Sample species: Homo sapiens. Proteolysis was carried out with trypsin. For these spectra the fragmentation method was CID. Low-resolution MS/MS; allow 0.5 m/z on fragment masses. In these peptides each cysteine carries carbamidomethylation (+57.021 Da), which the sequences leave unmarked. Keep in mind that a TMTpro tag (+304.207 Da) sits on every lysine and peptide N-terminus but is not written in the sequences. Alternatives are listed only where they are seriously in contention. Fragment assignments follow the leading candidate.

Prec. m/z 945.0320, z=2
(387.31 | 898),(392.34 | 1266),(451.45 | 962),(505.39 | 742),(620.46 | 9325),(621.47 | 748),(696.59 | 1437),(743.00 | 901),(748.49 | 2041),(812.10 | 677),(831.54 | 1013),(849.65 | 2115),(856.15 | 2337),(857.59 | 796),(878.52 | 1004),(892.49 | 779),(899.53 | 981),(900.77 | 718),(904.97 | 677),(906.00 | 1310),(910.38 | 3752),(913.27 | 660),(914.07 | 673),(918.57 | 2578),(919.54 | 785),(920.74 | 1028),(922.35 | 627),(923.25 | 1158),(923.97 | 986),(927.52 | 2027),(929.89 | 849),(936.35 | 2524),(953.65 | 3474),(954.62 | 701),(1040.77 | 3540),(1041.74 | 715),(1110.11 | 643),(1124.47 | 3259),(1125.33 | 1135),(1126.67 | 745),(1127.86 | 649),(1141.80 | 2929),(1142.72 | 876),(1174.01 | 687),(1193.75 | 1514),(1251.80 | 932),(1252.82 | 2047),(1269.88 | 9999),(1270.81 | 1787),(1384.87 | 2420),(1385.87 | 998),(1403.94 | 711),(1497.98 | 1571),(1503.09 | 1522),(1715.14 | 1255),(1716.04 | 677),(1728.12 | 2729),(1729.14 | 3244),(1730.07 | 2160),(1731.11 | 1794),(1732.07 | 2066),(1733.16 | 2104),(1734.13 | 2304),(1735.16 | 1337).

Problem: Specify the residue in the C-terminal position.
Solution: The residue is arginine (R).

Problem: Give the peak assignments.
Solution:
* 387.31 = y3
* 696.59 = y6
* 953.65 = y8
* 1040.77 = y9
* 1141.80 = y10
* 1269.88 = y11
* 1384.87 = y12
* 1497.98 = y13
* 392.34 = b1
* 505.39 = b2
* 620.46 = b3
* 748.49 = b4
* 849.65 = b5
* 1193.75 = b8
* 1403.94 = b10
* 1715.14 = b13
* 1251.80 = y11-18
* 1252.82 = y11-17
* 831.54 = b5-18
* 918.57 = b6-18
* 936.35 = prec-18^2
* 621.47 = b3 13C
* 954.62 = y8 13C
* 1041.74 = y9 13C
* 1142.72 = y10 13C
* 1270.81 = y11 13C
* 1716.04 = b13 13C

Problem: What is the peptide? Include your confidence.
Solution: SLDQTSPCPLVLVR
Match confidence: 99%
Lower-ranked matches: n/a

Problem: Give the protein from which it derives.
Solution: Dynamin-binding protein (DNMBP, Q6XZF7), residues 684 to 697.

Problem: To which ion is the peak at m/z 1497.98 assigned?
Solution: m/z 1497.98 is assigned as y13, that is, the last 13 residues (LDQTSPCPLVLVR), charge 1+.